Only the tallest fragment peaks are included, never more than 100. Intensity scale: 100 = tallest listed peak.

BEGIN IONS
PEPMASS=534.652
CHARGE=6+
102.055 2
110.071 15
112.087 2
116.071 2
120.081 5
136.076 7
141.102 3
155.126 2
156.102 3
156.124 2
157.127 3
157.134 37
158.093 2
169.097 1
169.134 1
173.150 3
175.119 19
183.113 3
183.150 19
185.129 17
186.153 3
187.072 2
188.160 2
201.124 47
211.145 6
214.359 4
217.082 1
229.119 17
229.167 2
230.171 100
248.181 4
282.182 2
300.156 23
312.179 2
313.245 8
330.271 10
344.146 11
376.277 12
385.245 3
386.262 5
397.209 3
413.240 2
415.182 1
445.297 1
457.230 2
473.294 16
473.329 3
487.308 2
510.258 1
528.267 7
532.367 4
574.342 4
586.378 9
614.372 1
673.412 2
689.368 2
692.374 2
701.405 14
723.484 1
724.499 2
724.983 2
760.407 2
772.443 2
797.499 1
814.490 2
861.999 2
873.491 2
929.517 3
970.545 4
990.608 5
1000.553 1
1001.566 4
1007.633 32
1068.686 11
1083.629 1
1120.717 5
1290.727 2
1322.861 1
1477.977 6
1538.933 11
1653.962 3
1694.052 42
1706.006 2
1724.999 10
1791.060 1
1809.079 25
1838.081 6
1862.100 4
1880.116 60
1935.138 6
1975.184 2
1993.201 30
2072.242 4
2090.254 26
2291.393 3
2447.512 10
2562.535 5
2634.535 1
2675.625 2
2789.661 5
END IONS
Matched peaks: 175.119 [y1 +R], 312.179 [y2 +H], 797.499 [y4 +QK[+229.1629]], 1007.633 [y6 +PI], 1120.717 [y7 +L], 1477.977 [y8 +K[+229.1629]], 1694.052 [y10 +SE], 1809.079 [y11 +D], 1880.116 [y12 +A], 1993.201 [y13 +L], 2090.254 [y14 +P], 2447.512 [y15 +K[+229.1629]], 2562.535 [y16 +D], 2675.625 [y17 +L], 185.129 [b2 +AL], 300.156 [b3 +D], 413.240 [b4 +I], 528.267 [b5 +D], 158.093 [y1-NH3], 990.608 [y6-NH3], 1791.060 [y11-H2O], 1862.100 [y12-H2O], 1975.184 [y13-H2O], 2072.242 [y14-H2O], 510.258 [b5-H2O], 157.134 [a2], 385.245 [a4], 183.150 [internal PL-CO], 187.072 [internal AD], 201.124 [internal LD-CO], 211.145 [internal PL], 217.082 [internal SE], 229.119 [internal LD], 282.182 [internal PLA], 344.146 [internal DID], 397.209 [internal PLAD], 445.297 [internal DK[+229.1629]-CO], 457.230 [internal LDID], 473.294 [internal DK[+229.1629]], 487.308 [internal EK[+229.1629]], 574.342 [internal SEK[+229.1629]], 586.378 [internal LDK[+229.1629]], 689.368 [internal DSEK[+229.1629]], 701.405 [internal DLDK[+229.1629]], 102.055 [immonium E], 110.071 [immonium H], 112.087 [immonium R-NH3], 230.171 [intact tag]
Candidate: ALDIDLDK[+229.1629]PLADSEK[+229.1629]LPIQK[+229.1629]HR, probability 0.99
Elemental formula: C135[13C]12H247N34[15N]3O41; Theoretical neutral mass: 3201.8694 Da; Explained intensity: 77%; Protein: AP-3 complex subunit delta-1 (AP3D1, O14617); Residues: 801-822; Order taken from the database: A1-L2, S13-E14, P17-I18, Q19-K20

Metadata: Taxonomy: Homo sapiens. Experimental condition: strain: iPSC line with NKX2-1 GFP and SFTPC tdTomato reporters; material: iPSC-derived alveolar epithelial type 2 cells; genotype: doxycycline-inducible KRAS G12D in AAVS1; extract: whole proteome; tmt mix: doxycycline vs vehicle. Cleavage enzyme: trypsin. Recorded on Q Exactive HF-X. These are deconvoluted peaks, so an ion of higher charge, the precursor included, can appear at its 1+ m/z.